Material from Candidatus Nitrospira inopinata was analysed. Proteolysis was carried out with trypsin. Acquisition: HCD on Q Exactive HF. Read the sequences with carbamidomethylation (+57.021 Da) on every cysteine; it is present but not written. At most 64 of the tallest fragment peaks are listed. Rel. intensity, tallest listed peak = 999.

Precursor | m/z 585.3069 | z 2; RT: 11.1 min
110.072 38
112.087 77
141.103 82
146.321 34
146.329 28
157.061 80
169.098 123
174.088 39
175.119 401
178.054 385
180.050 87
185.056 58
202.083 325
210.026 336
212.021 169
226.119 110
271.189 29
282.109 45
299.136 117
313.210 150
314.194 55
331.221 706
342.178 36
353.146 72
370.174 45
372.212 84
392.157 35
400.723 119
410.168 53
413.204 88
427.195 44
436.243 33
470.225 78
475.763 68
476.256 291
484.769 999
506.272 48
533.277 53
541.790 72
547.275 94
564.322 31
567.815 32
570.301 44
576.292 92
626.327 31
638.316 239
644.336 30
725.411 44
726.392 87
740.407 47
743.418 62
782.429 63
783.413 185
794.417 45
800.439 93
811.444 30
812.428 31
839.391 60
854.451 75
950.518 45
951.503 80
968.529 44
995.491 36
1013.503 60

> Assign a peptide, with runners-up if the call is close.
- SNPAGPSIDRR - 99%

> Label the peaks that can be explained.
m/z 484.769: y9^2+
m/z 331.221: y2
m/z 175.119: y1
m/z 202.083: b2
m/z 476.256: y9-NH3^2+
m/z 783.413: y7-NH3
m/z 313.210: y2-H2O
m/z 169.098: PA internal
m/z 400.723: y7^2+
m/z 299.136: b3
m/z 226.119: PAG internal
m/z 800.439: y7
m/z 413.204: PSID internal
m/z 726.392: y6-NH3
m/z 372.212: y6^2+
m/z 141.103: PA-CO internal
m/z 951.503: y9-NH3
m/z 112.087: imm. R-NH3
m/z 854.451: y8-NH3
m/z 353.146: b4-NH3
m/z 541.790: y10^2+
m/z 475.763: y9-H2O^2+
m/z 782.429: y7-H2O
m/z 743.418: y6
m/z 839.391: b9
m/z 185.056: b2-NH3
m/z 314.194: y2-NH3
m/z 533.277: y10-NH3^2+
m/z 410.168: b5-NH3
m/z 370.174: b4
m/z 950.518: y9-H2O
m/z 282.109: b3-NH3
m/z 725.411: y6-H2O
m/z 968.529: y9
m/z 427.195: b5
m/z 174.088: a2
m/z 995.491: b10
m/z 342.178: a4
m/z 436.243: y8^2+

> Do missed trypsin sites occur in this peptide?
1 missed: after R10.